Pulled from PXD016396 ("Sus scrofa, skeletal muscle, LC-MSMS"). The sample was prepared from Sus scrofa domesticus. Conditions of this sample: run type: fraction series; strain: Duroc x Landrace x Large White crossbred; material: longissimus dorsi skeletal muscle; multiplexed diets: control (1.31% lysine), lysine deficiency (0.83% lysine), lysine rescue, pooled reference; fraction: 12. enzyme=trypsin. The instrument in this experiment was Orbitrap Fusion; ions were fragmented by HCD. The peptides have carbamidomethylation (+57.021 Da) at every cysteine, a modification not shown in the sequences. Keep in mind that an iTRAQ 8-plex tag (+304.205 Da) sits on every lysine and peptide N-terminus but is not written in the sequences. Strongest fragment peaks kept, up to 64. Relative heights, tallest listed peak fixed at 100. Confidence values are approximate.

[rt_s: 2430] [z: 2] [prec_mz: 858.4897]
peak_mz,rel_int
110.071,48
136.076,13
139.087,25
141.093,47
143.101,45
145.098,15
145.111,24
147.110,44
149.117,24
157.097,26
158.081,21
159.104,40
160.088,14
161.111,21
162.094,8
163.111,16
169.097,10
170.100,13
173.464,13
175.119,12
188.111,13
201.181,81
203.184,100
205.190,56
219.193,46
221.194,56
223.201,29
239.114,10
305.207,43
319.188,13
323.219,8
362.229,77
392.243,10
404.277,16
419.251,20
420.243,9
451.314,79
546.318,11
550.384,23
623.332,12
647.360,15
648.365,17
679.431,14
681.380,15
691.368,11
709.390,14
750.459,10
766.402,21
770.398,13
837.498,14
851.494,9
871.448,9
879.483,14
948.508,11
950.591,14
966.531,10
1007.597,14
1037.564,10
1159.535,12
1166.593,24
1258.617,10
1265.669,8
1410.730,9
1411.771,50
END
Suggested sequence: GPSYGLSAEVK, 99%
PTMs: only the fixed ones | Calculated monoisotopic mass: 1714.9715 Da | Precursor error: -3.9 ppm | Bonds covered: 9 of 10 | Order not fixed by the main ion series: P2-S3
Annotated peaks:
- 136.08: immonium Y
- 362.23: b1
- 419.25: y5²⁺
- 451.31: y1
- 546.32: b3
- 550.38: y2
- 679.43: y3
- 691.37: b4-H2O
- 709.39: b4
- 750.46: y4
- 766.40: b5
- 837.50: y5
- 851.49: a6
- 879.48: b6
- 948.51: b7-H2O
- 950.59: y6
- 966.53: b7
- 1007.60: y7
- 1037.56: b8
- 1166.59: b9
- 1265.67: b10